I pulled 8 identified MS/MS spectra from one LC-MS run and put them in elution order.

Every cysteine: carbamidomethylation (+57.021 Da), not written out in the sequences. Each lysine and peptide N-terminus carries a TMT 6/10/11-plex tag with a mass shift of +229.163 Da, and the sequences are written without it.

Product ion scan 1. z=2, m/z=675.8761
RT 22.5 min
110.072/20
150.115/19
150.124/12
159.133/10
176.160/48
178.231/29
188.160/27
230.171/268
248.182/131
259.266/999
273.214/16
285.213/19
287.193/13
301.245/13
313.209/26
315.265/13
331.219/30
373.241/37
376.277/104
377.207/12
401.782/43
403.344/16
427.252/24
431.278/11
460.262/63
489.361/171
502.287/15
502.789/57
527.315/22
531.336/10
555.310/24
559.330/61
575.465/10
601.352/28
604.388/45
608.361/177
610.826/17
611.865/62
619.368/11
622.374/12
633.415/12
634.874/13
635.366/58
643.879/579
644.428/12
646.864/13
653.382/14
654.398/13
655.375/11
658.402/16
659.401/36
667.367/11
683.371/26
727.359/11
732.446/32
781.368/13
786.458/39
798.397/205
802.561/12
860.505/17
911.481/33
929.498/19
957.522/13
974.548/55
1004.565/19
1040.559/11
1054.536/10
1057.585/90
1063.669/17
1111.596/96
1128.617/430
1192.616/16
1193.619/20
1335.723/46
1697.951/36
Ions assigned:
y1+ +K 376.277
y2+ +I 489.361
y3+ +D 604.388
y4+ +Q 732.446
y5+ +Q 860.505
y6+ +N 974.548
b1+ +M(+15.99) 377.207
y6-NH3+ 957.522
b2-CH4SO+ 427.252
b3-CH4SO+ 555.310
b4-CH4SO+ 683.371
b5-CH4SO+ 798.397
b6-CH4SO+ 911.481
parent-CH4SO++ 643.879
parent-NH3++ 667.367
intact tag 230.171
Proposed peptides:
- M(+15.99)NQQDIK	90%
Modifications: oxidation on M1
Backbone bonds with an ion: 6 of 6

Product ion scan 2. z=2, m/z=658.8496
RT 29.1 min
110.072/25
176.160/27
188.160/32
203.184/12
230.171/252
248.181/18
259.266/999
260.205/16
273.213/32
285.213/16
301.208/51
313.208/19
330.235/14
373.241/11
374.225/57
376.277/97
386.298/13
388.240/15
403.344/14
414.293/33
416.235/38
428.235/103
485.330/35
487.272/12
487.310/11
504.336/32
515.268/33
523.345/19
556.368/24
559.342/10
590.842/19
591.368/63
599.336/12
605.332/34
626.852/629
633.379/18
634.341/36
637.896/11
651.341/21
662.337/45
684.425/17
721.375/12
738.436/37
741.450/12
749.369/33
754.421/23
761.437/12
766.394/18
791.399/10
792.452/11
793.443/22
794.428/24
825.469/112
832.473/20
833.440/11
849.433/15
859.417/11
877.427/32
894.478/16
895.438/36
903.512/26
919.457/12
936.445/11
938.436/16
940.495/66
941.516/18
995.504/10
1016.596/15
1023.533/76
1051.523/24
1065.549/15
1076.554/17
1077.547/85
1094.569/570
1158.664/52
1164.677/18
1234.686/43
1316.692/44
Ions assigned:
y1+ +K 376.277
y2+ +Q 504.336
y3+ +S 591.368
y4+ +F 738.436
y5+ +S 825.469
y6+ +D 940.495
y2-NH3+ 487.310
b2-CH4SO+ 428.235
b3-CH4SO+ 515.268
b4-CH4SO+ 662.337
b5-CH4SO+ 749.369
b6-CH4SO+ 877.427
parent-CH4SO++ 626.852
parent+ 1316.692
intact tag 230.171
Proposed peptides:
- M(+15.99)DSFSQK	90%
Modifications: oxidation on M1
Backbone bonds with an ion: 6 of 6
Probably mixed in: AIAAQGAEK (2+, m/z 658.90): b2+ 414.293, b3+ 485.330, b4+ 556.368, y4+ 633.379, b5+ 684.425, b6+ 741.450, y5+ 761.437, y6+ 832.473, y7+ 903.512, y8+ 1016.596

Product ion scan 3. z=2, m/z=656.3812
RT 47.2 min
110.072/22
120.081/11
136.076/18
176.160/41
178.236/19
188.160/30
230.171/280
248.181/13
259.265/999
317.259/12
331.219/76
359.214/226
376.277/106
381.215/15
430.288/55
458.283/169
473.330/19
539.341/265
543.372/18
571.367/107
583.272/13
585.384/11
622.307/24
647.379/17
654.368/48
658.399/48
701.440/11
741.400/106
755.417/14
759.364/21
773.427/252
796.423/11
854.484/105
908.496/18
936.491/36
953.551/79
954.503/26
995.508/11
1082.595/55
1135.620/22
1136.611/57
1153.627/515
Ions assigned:
y1+ +K 376.277
y2+ +Y 539.341
y3+ +D 654.368
y4+ +S 741.400
y5+ +L 854.484
y6+ +V 953.551
b1+ +E 359.214
b2+ +V 458.283
b3+ +L 571.367
b4+ +S 658.399
b5+ +D 773.427
b6+ +Y 936.491
b5-H2O+ 755.417
a1+ 331.219
a2+ 430.288
a3+ 543.372
a6+ 908.496
parent-H2O++ 647.379
imm. Y 136.076
intact tag 230.171
Proposed peptides:
- EVLSDYK	99%
Modifications: only the fixed ones
Backbone bonds with an ion: 6 of 6

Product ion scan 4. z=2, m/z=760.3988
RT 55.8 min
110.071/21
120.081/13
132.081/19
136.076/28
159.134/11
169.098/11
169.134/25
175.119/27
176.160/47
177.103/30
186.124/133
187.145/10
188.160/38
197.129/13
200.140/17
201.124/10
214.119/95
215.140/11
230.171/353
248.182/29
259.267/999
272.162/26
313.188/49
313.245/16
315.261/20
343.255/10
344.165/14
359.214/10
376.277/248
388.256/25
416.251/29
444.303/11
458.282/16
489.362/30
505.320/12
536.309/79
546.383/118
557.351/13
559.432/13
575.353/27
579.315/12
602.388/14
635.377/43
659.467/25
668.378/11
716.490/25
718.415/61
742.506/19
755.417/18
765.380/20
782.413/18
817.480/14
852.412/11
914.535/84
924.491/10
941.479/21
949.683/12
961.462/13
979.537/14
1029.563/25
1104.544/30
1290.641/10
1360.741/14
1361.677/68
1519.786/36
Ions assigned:
y1+ +K 376.277
y2+ +E 505.320
y3+ +Y 668.378
y4+ +S 755.417
y6+ +GE 941.479
y7+ +Y 1104.544
b1+ +W 416.251
b2+ +Y 579.315
b4+ +GE 765.380
b5+ +S 852.412
a1+ 388.256
parent+ 1519.786
imm. Y 136.076
intact tag 230.171
Proposed peptides:
- WYGESYEK	90%
Modifications: only the fixed ones
Backbone bonds with an ion: 6 of 7

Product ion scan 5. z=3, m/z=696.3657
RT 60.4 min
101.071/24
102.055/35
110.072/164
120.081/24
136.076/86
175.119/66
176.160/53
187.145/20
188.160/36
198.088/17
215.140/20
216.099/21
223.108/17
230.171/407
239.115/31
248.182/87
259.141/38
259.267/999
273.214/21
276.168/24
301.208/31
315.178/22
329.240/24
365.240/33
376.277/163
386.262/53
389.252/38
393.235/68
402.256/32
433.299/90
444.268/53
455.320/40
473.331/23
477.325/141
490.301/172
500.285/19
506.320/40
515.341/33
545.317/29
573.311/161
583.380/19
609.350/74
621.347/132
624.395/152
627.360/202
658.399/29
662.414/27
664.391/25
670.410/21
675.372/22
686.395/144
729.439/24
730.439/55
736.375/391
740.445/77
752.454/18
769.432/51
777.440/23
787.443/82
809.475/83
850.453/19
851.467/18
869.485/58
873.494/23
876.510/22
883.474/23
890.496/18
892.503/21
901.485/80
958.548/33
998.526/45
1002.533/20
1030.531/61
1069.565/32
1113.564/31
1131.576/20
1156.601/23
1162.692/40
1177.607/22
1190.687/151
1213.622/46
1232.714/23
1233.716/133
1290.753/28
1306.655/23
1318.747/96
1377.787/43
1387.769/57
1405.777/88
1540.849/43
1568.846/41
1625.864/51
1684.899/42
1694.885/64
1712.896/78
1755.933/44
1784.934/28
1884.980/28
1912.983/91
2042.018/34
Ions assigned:
y1+ +K 376.277
y2+ +T 477.325
y3+ +F 624.395
y4+ +Q 752.454
y5+ +G 809.475
b1+ +V 329.240
b2+ +D 444.268
b3+ +E 573.311
b4+ +I 686.395
b5+ +T 787.443
b6+ +N 901.485
b7+ +E 1030.531
b8+ +T 1131.576
b5-H2O+ 769.432
b6-H2O+ 883.474
b8-H2O+ 1113.564
a3+ 545.317
a4+ 658.399
a6+ 873.494
a7+ 1002.533
imm. Q 101.071
imm. E 102.055
imm. F 120.081
intact tag 230.171
Proposed peptides:
- VDEITNETM(+15.99)GQFTK	99%
Modifications: oxidation on M9
Backbone bonds with an ion: 13 of 13
Probably mixed in: YLDDPKQSYGSAEEIHTITR (4+, m/z 696.12): y1+ 175.119, y2+ 276.168, y3+ 389.252, y4+ 490.301, b2+ 506.320, b3+ 621.347, y5+ 627.360, b4+ 736.375, y6+ 740.445, y7+ 869.485, y8+ 998.526, y9+ 1069.565, y10+ 1156.601, b6+ 1190.687, y11+ 1213.622, b7+ 1318.747, b8+ 1405.777, b9+ 1568.846, b10+ 1625.864, b11+ 1712.896, b13+ 1912.983, b14+ 2042.018

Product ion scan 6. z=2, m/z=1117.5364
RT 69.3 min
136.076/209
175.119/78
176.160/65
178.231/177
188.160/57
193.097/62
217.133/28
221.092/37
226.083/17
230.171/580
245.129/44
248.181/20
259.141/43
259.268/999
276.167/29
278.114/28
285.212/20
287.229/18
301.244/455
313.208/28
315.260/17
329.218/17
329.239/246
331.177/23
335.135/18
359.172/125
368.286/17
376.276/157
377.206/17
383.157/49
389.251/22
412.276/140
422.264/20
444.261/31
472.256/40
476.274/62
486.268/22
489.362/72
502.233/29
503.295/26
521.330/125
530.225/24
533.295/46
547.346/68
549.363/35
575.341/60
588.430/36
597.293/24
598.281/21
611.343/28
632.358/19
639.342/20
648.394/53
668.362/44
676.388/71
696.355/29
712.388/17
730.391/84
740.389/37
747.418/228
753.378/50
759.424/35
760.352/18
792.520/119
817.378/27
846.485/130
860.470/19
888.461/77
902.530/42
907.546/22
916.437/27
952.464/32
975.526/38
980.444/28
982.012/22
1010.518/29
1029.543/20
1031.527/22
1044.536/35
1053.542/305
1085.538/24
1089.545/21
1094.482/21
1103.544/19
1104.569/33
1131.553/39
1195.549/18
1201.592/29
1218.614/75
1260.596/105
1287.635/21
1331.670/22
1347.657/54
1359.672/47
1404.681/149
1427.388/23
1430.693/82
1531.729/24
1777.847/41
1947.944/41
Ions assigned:
y1+ +R 175.119
y2+ +T 276.167
y3+ +I 389.251
y4+ +N 503.295
y6+ +PF 747.418
y7+ +V 846.485
y8+ +E 975.526
y9+ +E 1104.569
y10+ +N 1218.614
y11+ +E 1347.657
b1+ +V 329.239
b2+ +M(+15.99) 476.274
b3+ +Y 639.342
b4+ +T 740.389
y2-NH3+ 259.141
y4-NH3+ 486.268
y5-H2O+ 632.358
y6-NH3+ 730.391
y10-NH3+ 1201.592
y12-CH4SO+ 1430.693
b2-CH4SO+ 412.276
b3-CH4SO+ 575.341
b4-CH4SO+ 676.388
b6-CH4SO+ 952.464
b8-CH4SO+ 1195.549
a1+ 301.244
a3+ 611.343
a4+ 712.388
parent-CH4SO++ 1085.538
PFN internal 359.172
PFNI internal 472.256
imm. Y 136.076
intact tag 230.171
Proposed peptides:
- VM(+15.99)YTM(+15.99)ENEEVPFNITR	99%
Modifications: oxidation on M2 and oxidation on M5
Backbone bonds with an ion: 14 of 15

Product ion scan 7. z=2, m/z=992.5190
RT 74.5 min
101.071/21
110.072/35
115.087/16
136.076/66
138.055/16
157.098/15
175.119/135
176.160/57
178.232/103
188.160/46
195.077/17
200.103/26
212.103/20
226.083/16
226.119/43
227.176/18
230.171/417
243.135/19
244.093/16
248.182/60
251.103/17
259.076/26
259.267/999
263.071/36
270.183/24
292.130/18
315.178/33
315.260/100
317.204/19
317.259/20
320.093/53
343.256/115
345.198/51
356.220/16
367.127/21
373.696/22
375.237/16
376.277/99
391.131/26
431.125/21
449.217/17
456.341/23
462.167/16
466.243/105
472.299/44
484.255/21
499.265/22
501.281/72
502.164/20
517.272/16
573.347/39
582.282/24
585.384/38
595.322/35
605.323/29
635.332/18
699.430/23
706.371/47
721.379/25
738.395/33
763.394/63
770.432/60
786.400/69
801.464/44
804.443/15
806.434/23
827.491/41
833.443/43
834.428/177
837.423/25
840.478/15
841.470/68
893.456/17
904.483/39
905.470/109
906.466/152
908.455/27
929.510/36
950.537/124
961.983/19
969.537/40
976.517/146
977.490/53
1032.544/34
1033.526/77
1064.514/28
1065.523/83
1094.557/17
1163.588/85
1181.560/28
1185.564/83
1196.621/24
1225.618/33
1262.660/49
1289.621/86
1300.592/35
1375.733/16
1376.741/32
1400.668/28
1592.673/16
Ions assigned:
y1+ +R 175.119
y3+ +YQ 466.243
y7+ 893.456
b1+ +L 343.256
b2+ +L 456.341
b3+ +E 585.384
b4+ +N 699.430
b5+ +Q 827.491
y3-NH3+ 449.217
a1+ 315.260
imm. Q 101.071
imm. Y 136.076
intact tag 230.171
Proposed peptides:
- LLENQYTQIADYQR	90%
Modifications: only the fixed ones
Backbone bonds with an ion: 8 of 13

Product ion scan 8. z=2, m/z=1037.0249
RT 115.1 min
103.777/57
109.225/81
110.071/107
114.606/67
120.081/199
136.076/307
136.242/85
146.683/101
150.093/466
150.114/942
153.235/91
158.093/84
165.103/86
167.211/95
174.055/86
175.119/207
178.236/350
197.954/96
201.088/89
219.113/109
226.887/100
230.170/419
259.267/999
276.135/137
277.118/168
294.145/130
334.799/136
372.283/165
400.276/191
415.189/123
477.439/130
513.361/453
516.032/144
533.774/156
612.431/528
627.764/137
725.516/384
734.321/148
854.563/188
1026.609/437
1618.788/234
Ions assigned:
y2+ +QF 294.145
b2+ +GI 400.276
b3+ +L 513.361
b4+ +V 612.431
b5+ +L 725.516
b6+ +E 854.563
b8+ +GD 1026.609
y2-H2O+ 276.135
y2-NH3+ 277.118
a2+ 372.283
imm. F 120.081
imm. Y 136.076
intact tag 230.170
Proposed peptides:
- GILVLEGDYEAGDAFQF	90%
Modifications: only the fixed ones
Backbone bonds with an ion: 7 of 16

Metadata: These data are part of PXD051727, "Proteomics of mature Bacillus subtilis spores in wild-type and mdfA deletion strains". Organism of origin: Bacillus subtilis PY79. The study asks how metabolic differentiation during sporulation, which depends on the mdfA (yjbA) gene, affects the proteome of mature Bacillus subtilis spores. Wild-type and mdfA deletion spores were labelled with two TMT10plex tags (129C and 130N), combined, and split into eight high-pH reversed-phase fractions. Conditions of this sample: strain: PY79; material: mature spores; extract: high pH reversed-phase peptide fraction; fraction: 3. Digestion protease: trypsin. Analysis was carried out on Orbitrap Fusion.